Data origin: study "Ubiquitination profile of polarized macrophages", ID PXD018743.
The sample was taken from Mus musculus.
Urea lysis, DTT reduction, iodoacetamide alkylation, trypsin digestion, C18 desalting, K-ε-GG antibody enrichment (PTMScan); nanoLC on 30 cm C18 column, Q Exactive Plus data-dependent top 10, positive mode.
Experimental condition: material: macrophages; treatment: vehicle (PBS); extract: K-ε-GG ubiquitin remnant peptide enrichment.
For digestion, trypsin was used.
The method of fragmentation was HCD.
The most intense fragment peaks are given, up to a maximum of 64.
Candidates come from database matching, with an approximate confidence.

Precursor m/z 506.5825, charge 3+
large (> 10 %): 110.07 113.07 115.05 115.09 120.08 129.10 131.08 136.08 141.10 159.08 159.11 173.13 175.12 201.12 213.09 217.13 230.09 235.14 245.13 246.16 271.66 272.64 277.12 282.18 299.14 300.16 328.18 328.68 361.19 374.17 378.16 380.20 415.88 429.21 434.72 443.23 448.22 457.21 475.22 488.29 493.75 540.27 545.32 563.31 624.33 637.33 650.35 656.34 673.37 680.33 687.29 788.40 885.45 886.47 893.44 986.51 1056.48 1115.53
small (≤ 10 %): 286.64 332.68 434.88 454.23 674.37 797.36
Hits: {"GTPFETPDQGK[+114.0429]AR": 0.99}
Precursor mass error: -0.9 ppm
Explained intensity: 44%
Bonds covered: 9 of 12
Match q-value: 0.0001
Neutral mass: 1516.726 Da
Fragment annotation:
| m/z | ion |
|---|---|
| 175.12 | y1 |
| 246.16 | y2 |
| 488.29 | y3 |
| 545.32 | y4 |
| 673.37 | y5 |
| 788.40 | y6 |
| 885.45 | y7 |
| 443.23 | y7^2 |
| 986.51 | y8 |
| 493.75 | y8^2 |
| 680.33 | y11^2 |
| 159.08 | b2 |
| 656.34 | y5-NH3 |
| 328.68 | y5-NH3^2 |
| 434.72 | y7-NH3^2 |
| 131.08 | a2 |
| 374.17 | PFE internal |
| 378.16 | FET internal |
| 475.22 | TPFE internal |
| 687.29 | PFETPD internal |
| 120.08 | immonium F |